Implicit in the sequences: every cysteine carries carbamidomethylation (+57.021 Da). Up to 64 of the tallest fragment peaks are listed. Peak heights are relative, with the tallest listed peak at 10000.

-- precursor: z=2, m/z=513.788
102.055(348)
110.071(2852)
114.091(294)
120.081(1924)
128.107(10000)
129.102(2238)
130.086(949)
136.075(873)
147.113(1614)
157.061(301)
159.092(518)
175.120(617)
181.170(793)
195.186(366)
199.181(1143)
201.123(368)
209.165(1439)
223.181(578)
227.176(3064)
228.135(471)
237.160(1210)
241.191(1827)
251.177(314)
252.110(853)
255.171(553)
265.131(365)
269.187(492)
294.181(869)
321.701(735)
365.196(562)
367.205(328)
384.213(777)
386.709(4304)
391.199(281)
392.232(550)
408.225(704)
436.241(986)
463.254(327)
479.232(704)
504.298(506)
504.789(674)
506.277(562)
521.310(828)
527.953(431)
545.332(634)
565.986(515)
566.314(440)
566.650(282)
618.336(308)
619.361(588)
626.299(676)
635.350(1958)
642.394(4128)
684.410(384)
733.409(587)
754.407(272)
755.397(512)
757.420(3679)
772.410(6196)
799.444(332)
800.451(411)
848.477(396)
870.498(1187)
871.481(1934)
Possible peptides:
1. [+42.0106]-LVHNLNFK	high, 99%
PTMs: acetylation on the N-terminus | Chemical formula: C48H75N13O12 | Calculated mass: 1025.5658 Da | Protein: N-sulphoglucosamine sulphohydrolase (SGSH, P51688) | Location: 386-393 | Precursor neutral mass: 1025.561 Da
Peaks accounted for:
ion	m/z
y1	147.113
y2	294.181
y3	408.225
y4	521.310
y5	635.350
y6	772.410
y6++	386.709
y7	871.481
y7++	436.241
b2	255.171
b3	392.232
b4	506.277
b5	619.361
b6	733.409
b6++	367.205
y1-H2O	129.102
y1-NH3	130.086
y3-NH3	391.199
y5-NH3	618.336
y6-NH3	755.397
b2-H2O	237.160
a1	128.107
a2	227.176
precursor-H2O++	504.789
int NL	228.135
int HN	252.110
int HNL	365.196
H immonium	110.071
F immonium	120.081

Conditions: Species: Homo sapiens. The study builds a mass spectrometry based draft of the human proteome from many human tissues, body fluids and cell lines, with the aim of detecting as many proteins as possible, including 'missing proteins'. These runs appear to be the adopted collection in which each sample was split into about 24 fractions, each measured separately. Digested with trypsin. Peptides were fragmented with HCD.